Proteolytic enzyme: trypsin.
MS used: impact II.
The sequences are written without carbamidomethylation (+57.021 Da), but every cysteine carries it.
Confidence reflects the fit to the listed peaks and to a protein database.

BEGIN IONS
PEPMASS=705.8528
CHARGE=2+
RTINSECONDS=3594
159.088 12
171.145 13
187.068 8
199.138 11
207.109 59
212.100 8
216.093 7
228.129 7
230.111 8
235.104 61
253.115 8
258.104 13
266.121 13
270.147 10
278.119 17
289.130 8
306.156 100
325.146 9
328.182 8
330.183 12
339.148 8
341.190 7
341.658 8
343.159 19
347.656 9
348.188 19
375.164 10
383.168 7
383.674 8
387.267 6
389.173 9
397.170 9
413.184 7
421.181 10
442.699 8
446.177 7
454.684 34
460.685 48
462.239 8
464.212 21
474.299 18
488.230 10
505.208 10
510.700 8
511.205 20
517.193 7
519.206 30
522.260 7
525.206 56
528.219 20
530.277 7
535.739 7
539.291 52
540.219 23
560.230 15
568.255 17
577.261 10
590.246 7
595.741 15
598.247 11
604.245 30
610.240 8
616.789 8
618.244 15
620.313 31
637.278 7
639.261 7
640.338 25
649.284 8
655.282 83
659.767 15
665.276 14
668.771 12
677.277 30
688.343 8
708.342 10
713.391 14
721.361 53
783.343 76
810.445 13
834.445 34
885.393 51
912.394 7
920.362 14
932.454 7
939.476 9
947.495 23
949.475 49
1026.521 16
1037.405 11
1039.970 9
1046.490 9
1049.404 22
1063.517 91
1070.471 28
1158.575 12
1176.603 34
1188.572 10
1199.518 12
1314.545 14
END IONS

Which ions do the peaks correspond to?
1063.517 is y9; 235.104 is b2; 207.109 is a2; 721.361 is y6; 949.475 is y8; 1176.603 is y10; 834.445 is y7; 620.313 is y5; 947.495 is b8; 464.212 is y4; 343.159 is int. LND; 348.188 is b3; 1026.521 is b9-H2O; 560.230 is b5-NH3; 1158.575 is b10; 330.183 is b3-H2O; 577.261 is b5; 375.164 is int. PNY; 1046.490 is y9-NH3; 462.239 is b4; 253.115 is y2; 932.454 is y8-NH3

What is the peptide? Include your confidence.
SFLNDLTRPNYA (secure)

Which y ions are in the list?
y2, y4, y5, y6, y7, y8, y9 and y10.